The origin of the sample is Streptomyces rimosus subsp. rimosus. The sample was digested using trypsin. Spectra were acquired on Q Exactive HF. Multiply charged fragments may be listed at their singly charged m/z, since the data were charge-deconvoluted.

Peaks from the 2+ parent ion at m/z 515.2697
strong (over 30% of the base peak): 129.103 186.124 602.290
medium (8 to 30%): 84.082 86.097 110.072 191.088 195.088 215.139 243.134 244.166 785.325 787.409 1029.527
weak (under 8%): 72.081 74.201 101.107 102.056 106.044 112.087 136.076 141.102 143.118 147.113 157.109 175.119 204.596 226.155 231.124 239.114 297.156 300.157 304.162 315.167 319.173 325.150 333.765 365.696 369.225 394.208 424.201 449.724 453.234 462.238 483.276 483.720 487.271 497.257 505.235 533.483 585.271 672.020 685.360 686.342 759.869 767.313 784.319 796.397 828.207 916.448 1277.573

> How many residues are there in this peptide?
A total of 10 residues.

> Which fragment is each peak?
y1 +R at 175.119, y3 +GS at 319.173, y5 +GE at 505.235, y6 +P at 602.290, y7^2 +K at 365.696, y8 +G at 787.409, y8^2 at 394.208, y9 +E at 916.448, b2 +LE at 243.134, b3 +G at 300.157, y1-H2O at 157.109, y6-NH3 at 585.271, y9-H2O^2 at 449.724, a2 at 215.139, parent at 1029.527, int GK at 186.124, int KP at 226.155, int EGK-H2O at 297.156, int EGK at 315.167, Imm-K-NH3 at 84.082, Imm-L/I at 86.097, Imm-K at 101.107, Imm-E at 102.056, Imm-R-NH3 at 112.087

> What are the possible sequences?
{"LEGKPGEGSR": "very strong"}

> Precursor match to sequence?
Theory gives m/z 515.2698; the error is then -0.2 ppm.

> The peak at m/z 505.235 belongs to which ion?
The m/z 505.235 peak is y5, meaning the last 5 residues (GEGSR), charge 1+.

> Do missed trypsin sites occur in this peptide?
Count: 0.